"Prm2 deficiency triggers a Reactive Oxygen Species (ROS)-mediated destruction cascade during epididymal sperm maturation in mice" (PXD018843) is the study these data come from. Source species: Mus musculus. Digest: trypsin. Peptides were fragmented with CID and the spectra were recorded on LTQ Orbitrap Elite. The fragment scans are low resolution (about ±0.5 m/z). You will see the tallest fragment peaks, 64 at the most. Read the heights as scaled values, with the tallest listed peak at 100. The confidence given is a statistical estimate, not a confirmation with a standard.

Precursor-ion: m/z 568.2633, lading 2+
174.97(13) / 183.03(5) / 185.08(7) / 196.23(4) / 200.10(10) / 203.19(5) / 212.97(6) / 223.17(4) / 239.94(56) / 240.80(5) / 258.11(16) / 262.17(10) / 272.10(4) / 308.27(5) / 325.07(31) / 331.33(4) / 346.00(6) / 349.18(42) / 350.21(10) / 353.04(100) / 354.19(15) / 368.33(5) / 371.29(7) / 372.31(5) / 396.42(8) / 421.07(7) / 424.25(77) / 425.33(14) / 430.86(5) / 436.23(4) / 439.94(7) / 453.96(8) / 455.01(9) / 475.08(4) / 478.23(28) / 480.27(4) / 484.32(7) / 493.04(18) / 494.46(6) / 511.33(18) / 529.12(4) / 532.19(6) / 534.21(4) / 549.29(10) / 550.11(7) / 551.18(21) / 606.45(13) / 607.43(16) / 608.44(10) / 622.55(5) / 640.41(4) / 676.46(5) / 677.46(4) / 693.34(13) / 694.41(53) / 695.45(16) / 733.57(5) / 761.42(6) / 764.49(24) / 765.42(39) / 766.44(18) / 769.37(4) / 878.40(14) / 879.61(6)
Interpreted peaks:
262.17: y2
349.18: y3
478.23: y4
694.41: y6
765.42: y7
878.40: y8
258.11: b2
371.29: b3
424.25: b4-H2O
511.33: b5-H2O
769.37: b7-H2O
350.21: y3 M+1
425.33: b4-H2O M+1
695.45: y6 M+1
766.44: y7 M+1
Peptide matches:
1) EQIASEQ[Deamidated]SSR (almost certain)
Matched intensity: 40% | Protein: Saccharopine dehydrogenase-like oxidoreductase (Sccpdh, Q8R127) | Location: 30-39 | Taxon: Mus musculus | Precursor neutral mass: 1134.512 Da | Order not shown by the fragments: E1-Q2, S5-E6, S9-R10